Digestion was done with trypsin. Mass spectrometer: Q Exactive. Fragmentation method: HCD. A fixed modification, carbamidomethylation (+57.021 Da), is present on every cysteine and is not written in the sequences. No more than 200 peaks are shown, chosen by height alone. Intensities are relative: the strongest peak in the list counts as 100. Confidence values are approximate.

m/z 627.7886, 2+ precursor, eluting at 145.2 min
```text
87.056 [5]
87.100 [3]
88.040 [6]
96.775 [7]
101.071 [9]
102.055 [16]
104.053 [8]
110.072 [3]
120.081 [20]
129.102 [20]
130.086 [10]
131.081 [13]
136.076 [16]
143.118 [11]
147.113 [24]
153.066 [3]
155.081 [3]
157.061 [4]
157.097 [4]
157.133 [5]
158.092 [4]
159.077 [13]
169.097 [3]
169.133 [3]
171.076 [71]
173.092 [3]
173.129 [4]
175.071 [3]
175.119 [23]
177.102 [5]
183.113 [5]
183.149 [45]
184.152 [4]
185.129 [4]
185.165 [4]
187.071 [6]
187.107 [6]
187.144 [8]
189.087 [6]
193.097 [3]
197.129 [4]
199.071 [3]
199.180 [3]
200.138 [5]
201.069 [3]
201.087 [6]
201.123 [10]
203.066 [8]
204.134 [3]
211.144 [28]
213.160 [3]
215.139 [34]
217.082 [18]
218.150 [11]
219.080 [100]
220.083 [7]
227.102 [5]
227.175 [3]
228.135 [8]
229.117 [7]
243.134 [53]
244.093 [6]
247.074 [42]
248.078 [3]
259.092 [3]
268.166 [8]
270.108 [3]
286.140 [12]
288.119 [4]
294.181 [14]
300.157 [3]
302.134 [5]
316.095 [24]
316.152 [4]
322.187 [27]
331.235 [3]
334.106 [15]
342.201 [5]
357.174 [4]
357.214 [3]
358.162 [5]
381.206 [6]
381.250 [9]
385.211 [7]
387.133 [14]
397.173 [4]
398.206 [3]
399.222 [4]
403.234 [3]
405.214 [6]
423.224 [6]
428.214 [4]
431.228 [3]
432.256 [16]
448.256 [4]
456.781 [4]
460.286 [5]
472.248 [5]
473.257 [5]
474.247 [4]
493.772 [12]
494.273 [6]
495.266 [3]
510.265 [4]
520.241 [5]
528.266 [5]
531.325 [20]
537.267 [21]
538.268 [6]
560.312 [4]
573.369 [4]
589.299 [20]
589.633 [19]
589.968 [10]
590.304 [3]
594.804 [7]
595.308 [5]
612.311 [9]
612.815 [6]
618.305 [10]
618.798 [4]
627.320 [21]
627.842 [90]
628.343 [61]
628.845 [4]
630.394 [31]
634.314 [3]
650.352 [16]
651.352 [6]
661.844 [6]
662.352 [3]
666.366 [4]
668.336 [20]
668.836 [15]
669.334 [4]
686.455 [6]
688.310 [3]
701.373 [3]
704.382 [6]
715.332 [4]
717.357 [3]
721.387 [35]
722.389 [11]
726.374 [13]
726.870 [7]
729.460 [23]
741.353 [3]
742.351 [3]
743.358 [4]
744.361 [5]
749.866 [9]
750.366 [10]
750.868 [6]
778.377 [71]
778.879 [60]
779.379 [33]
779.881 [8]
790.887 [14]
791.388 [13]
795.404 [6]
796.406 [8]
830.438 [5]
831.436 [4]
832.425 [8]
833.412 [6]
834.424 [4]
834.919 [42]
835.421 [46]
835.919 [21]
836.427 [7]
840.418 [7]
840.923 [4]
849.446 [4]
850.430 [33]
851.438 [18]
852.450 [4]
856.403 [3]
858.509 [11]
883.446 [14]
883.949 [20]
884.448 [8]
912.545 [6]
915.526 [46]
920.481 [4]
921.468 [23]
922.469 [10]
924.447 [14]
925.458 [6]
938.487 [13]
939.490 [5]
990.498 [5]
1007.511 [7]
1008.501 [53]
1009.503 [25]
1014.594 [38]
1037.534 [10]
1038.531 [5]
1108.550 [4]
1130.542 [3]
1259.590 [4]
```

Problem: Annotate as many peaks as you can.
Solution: y1 147.113, y2 294.181, y3 423.224, y4 537.267, y5 650.352, y6 721.387, y7 850.430, y8 921.468, y9 1008.501, b2 247.074, b3 334.106, y1-H2O 129.102, y1-NH3 130.086, y3-H2O 405.214, y4-NH3 520.241, y7-H2O 832.425, b3-H2O 316.095, b4-H2O 387.133, a1 88.040, a2 219.080, int(SAQ[Deamidated]-H2O) 270.108, int(SAQ[Deamidated]) 288.119, int(LNE) 357.174, int(AQ[Deamidated]AL) 385.211, int(Q[Deamidated]ALN) 428.214, imm N 87.056, imm E 102.055, imm M 104.053, imm F 120.081, a2 13C 220.083, b2 13C 248.078, y4 13C 538.268, y5 13C 651.352, y6 13C 722.389, y7 13C 851.438, y8 13C 922.469, y9 13C 1009.503

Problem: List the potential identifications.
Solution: DMSAQ[Deamidated]ALNEFK
Est. probability: 0.99

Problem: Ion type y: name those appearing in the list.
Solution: y1, y2, y3, y4, y5, y6, y7, y8 and y9.

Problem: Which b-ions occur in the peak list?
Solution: b2 and b3.

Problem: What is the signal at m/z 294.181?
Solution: m/z 294.181 is y2: the last 2 residues (FK), charge 1+.